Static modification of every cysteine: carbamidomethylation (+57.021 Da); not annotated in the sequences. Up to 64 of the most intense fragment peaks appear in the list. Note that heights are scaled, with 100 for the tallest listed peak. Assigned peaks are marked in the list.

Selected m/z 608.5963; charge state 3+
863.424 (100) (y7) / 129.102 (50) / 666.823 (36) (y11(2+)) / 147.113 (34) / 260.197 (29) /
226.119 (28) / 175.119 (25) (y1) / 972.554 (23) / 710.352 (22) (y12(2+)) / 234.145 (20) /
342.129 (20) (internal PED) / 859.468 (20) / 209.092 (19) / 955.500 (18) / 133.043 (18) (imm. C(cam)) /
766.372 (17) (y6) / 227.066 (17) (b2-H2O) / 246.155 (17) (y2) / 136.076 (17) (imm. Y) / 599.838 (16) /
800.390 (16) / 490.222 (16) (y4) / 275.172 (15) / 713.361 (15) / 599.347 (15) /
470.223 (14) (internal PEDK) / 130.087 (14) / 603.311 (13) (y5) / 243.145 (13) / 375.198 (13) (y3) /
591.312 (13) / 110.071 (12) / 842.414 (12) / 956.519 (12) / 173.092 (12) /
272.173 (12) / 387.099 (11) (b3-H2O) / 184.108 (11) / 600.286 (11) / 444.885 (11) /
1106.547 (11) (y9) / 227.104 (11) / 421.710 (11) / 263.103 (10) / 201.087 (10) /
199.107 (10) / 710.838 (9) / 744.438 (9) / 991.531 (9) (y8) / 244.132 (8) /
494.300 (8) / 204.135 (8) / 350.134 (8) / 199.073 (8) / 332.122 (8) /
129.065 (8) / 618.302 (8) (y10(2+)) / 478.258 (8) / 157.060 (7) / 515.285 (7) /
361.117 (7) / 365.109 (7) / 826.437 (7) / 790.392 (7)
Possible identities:
#1 EDCSPEDKPYIDEAR (very strong, 99%)
Mods: only the fixed ones | Formula: C75H114N20O31S | Calculated mass: 1822.7680 Da | Share of listed intensity explained: 38% | Backbone bonds with an ion: 12 of 14 | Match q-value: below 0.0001 | From protein: Carboxymethylenebutenolidase homolog (CMBL, A0AAA9S4I6) | Species: Bos taurus | Measured neutral mass: 1822.767 Da

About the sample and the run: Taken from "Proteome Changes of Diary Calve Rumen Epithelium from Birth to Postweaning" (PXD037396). Taxon: Bos taurus. Conditions of this sample: strain: Holstein; material: rumen epithelium. The proteins underwent trypsin digestion. Instrument used: Q Exactive HF. Fragmentation used: HCD.